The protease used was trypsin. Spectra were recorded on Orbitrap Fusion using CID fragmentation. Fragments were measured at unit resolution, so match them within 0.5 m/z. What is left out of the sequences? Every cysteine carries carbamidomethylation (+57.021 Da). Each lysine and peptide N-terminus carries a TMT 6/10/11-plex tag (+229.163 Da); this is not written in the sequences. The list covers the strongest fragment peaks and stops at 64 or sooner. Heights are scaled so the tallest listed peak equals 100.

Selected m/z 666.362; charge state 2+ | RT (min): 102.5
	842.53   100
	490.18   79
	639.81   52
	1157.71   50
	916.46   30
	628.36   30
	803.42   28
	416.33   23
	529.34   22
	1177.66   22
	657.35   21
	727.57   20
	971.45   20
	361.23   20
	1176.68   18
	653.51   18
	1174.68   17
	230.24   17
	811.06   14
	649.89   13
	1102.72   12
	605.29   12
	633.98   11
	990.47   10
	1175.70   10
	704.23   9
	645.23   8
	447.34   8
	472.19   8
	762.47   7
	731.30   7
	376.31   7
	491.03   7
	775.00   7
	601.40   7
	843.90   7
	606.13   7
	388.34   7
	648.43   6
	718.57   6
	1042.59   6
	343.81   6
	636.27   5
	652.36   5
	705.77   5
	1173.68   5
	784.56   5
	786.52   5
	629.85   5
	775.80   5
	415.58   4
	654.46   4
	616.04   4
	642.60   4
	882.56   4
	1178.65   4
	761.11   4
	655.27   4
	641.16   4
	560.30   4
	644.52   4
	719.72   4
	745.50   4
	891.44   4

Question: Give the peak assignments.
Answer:
361.23	y3
490.18	y4
605.29	y5
704.23	y6
803.42	y7
916.46	y8
416.33	b1
529.34	b2
628.36	b3
727.57	b4
842.53	b5
971.45	b6
1042.59	b7
1157.71	b8
472.19	y4-H2O
388.34	a1
657.35	p-H2O²⁺
491.03	y4 isotope

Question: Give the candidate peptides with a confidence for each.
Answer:
1. WIVVDEADR (99%)

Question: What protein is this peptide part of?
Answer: ATP-dependent RNA helicase (PAPYR_5797, A0ABQ8UGN2), residues 427 to 435.

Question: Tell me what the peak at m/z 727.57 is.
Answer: The peak at m/z 727.57 is the ion b4, which here means the first 4 residues (WIVV), charge 1+.